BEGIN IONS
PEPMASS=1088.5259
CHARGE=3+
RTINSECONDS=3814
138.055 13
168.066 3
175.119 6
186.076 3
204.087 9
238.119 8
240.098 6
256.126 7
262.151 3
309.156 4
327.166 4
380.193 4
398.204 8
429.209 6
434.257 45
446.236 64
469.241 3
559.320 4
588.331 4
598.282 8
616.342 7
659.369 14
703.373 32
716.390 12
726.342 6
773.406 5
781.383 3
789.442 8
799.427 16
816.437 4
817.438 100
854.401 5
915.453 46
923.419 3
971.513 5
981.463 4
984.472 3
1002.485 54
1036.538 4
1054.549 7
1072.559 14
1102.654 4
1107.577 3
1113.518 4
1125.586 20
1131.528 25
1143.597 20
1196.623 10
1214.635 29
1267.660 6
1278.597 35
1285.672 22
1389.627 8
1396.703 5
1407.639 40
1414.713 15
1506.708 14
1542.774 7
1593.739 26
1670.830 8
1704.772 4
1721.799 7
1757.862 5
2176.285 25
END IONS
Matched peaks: 175.119 = y1 +R, 262.151 = y2 +S, 446.236 = y4 +PS, 559.320 = y5 +L, 616.342 = y6 +G, 703.373 = y7 +S, 915.453 = y9 +PD, 1002.485 = y10 +S, 1131.528 = y11 +E, 1278.597 = y12 +F, 1407.639 = y13 +E, 1506.708 = y14 +V, 1593.739 = y15 +S, 1721.799 = y16 +Q, 434.257 = b1 +(tmtpro)-E, 588.331 = b3 +PG, 659.369 = b4 +A, 716.390 = b5 +G, 817.438 = b6 +T, 971.513 = b8 +PG, 1072.559 = b9 +T, 1143.597 = b10 +A, 1214.635 = b11 +A, 1285.672 = b12 +A, 1414.713 = b13 +E, 1542.774 = b14 +Q, 1670.830 = b15 +Q, 1757.862 = b16 +S, 429.209 = y4-NH3, 984.472 = y10-H2O, 1113.518 = y11-H2O, 1389.627 = y13-H2O, 1704.772 = y16-NH3, 799.427 = b6-H2O, 1054.549 = b9-H2O, 1125.586 = b10-H2O, 1196.623 = b11-H2O, 1267.660 = b12-H2O, 1396.703 = b13-H2O, 789.442 = a6, 327.166 = internal AGTP, 398.204 = internal PGTAA, 469.241 = internal PGTAAA
First choice: (tmtpro)-EPGAGTPGTAAAEQQSVEFESPDSGLPSSR [0.99]
Modifications: a TMTpro tag on the N-terminus | Theoretical neutral mass: 3262.5550 Da | Error: +0.3 ppm | Bond coverage: 25 of 29 | Protein match: Small G protein signaling modulator 2 (Sgsm2, A0A0U1RS33) | Position in protein: 726-755 | Protein's organism: Rattus norvegicus | Measured neutral mass: 3262.556 Da

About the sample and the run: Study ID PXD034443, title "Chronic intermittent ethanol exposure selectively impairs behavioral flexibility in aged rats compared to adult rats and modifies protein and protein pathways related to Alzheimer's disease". organism=Rattus norvegicus. Recorded for this sample: material: hippocampus; time: aged (70 weeks old at start); tmt mix: ethanol gavage and water gavage rats; fraction: 5. Enzyme: trypsin. Recorded on Q Exactive HF.